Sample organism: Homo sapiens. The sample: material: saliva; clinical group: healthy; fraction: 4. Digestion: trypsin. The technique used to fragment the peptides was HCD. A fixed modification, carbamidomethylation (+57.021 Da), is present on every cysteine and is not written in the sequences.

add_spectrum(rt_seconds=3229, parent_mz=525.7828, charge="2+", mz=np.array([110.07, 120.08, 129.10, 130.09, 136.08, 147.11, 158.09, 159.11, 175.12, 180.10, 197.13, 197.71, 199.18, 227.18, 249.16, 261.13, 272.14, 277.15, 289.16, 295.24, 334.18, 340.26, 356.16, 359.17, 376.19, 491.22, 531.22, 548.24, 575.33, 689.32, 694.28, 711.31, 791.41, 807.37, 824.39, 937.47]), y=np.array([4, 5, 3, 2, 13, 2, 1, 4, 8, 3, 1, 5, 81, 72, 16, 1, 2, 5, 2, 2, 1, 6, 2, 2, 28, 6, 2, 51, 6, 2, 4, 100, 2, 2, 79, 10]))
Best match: LLIYGN[Deamidated]SNR, probability 0.99
Neutral mass: 1049.551 Da; Order taken from the database: none
Fragment annotation: 711.31 is y_6, 199.18 is a_2, 824.39 is y_7, 227.18 is b_2, 548.24 is y_5, 376.19 is y_3, 249.16 is internal IY-28, 136.08 is immonium Y, 937.47 is y_8, 175.12 is y_1, 340.26 is b_3, 491.22 is y_4, 277.15 is internal IY, 694.28 is y_6-17, 531.22 is y_5-17, 807.37 is y_7-17, 272.14 is y_2-17, 289.16 is y_2, 359.17 is y_3-17, 356.16 is y_6(2+), 158.09 is y_1-17, 334.18 is internal IYG